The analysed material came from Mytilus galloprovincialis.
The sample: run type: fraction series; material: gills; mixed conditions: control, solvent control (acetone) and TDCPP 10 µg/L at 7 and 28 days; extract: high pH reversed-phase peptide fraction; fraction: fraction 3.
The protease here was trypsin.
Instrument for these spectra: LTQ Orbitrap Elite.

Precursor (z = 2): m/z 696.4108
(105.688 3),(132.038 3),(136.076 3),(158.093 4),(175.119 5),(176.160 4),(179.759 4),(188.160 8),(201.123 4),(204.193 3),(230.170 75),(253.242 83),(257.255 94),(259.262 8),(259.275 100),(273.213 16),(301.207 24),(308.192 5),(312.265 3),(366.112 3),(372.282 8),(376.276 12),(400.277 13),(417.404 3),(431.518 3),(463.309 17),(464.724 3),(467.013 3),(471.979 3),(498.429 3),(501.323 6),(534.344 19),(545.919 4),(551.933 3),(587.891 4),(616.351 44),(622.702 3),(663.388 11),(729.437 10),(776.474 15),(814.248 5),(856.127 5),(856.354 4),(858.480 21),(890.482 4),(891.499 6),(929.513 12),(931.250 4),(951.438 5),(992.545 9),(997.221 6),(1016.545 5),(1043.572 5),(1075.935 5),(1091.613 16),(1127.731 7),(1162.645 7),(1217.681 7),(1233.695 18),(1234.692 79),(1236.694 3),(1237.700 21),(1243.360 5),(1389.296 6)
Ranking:
1) [TMT6plex]-AVTDLEASK[TMT6plex] (almost certain, 99%)
Elemental formula: C55[13C]8H108N12[15N]2O20 | Error: -0.2 ppm | Cleavages seen: 8 of 8 | Residues whose order the peaks leave open: none
Peak labels: 230.17: whole tag, 273.21: a1, 301.21: b1, 372.28: a2, 376.28: y1, 400.28: b2, 463.31: y2, 501.32: b3, 534.34: y3, 616.35: b4, 663.39: y4, 729.44: b5, 776.47: y5, 858.48: b6, 891.50: y6, 929.51: b7, 992.55: y7, 1016.55: b8, 1091.61: y8